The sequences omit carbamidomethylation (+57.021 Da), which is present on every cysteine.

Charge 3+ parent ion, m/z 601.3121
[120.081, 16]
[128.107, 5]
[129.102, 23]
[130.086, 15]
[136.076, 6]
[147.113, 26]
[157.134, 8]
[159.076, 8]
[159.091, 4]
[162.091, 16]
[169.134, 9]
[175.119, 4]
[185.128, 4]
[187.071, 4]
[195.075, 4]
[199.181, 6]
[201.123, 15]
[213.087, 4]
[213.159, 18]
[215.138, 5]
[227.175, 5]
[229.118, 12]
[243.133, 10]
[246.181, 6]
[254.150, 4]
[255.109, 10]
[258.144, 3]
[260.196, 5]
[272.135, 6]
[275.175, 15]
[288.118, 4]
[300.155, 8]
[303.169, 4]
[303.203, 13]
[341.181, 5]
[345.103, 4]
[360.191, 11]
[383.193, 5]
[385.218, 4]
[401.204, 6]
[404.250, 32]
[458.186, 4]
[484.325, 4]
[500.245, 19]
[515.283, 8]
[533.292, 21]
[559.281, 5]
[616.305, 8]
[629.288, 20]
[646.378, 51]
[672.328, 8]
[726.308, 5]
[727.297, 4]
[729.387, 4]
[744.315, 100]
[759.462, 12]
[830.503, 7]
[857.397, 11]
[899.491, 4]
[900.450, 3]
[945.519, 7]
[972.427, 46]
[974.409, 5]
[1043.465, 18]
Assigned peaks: y1-H2O = 129.102; y1-NH3 = 130.086; y1 = 147.113; AI-CO internal = 157.134; TG internal = 159.076; AI internal = 185.128; DA internal = 187.071; IL-CO internal = 199.181; LD-CO internal = 201.123; LE-CO internal = 215.138; IL internal = 227.175; LD internal = 229.118; LE internal = 243.133; y2 = 246.181; b2-NH3 = 255.109; y5-H2O 2+ = 258.144; b2 = 272.135; ETG internal = 288.118; IDA internal = 300.155; y3 = 303.203; b3 = 385.218; LETG internal = 401.204; y4 = 404.250; b4 = 500.245; y5-H2O = 515.283; y5 = 533.292; b5 = 629.288; y6 = 646.378; b6-H2O = 726.308; b6 = 744.315; y7 = 759.462; y8 = 830.503; b7 = 857.397; y9 = 945.519; b8 = 972.427; b9 = 1043.465
Best match: DRLDEDIDAILETGVK, almost certain, 99%
Modified residues: none
Mass error: +2.2 ppm
Bond coverage: 14 of 15
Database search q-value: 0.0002
From protein: Pyridine nucleotide-disulphide oxidoreductase family protein (TDE_1594, Q73MB5)

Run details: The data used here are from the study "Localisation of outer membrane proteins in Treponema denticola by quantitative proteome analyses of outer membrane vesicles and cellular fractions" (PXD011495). The sample was sourced from Treponema denticola ATCC 35405. The sample: strain: ATCC 35405. Proteolytic enzyme: trypsin. Acquisition instrument: Q Exactive.